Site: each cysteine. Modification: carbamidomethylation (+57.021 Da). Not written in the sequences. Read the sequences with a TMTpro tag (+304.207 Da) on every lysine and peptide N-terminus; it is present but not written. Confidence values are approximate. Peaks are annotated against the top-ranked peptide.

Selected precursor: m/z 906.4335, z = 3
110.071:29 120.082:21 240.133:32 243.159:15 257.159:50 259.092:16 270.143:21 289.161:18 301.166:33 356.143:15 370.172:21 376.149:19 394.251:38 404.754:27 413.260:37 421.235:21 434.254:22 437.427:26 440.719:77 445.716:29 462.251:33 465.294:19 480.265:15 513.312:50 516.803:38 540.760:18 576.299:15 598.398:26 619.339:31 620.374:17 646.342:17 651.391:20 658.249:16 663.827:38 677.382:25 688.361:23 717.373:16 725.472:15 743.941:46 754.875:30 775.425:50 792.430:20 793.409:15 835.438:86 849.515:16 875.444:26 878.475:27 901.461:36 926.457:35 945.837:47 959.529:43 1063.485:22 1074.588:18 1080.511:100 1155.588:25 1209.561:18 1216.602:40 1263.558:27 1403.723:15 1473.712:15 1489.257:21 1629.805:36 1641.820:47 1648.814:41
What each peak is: y4 (462.251), y10 (1080.511), y10 2+ (540.760), y11 +E (1209.561), b2 +AH (513.312), b2 2+ (257.159), b4 +IV (725.472), b11 2+ (754.875), y10-NH3 (1063.485), b5-H2O 2+ (404.754), a3 (598.398), Imm-H (110.071)
ID: AHIVTGEMDSYEPGAYTEGVMR
ID confidence: 85%
Elemental formula: C111[13C]7H182N28[15N]2O39S2; Share of listed intensity explained: 22%; Backbone bonds with an ion: 5 of 21; Protein match: Catenin alpha-3 (CTNNA3, Q9UI47); Location: 548-569; Organism: Homo sapiens; Specificity: one end was not made by the enzyme

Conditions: The origin of the sample is Homo sapiens. Experimental condition: run type: fraction series; material: spinal cord tissue; extract: high-pH reversed-phase peptide fraction; fraction: 56. Digestion protease: trypsin. Acquisition: HCD on Orbitrap Astral.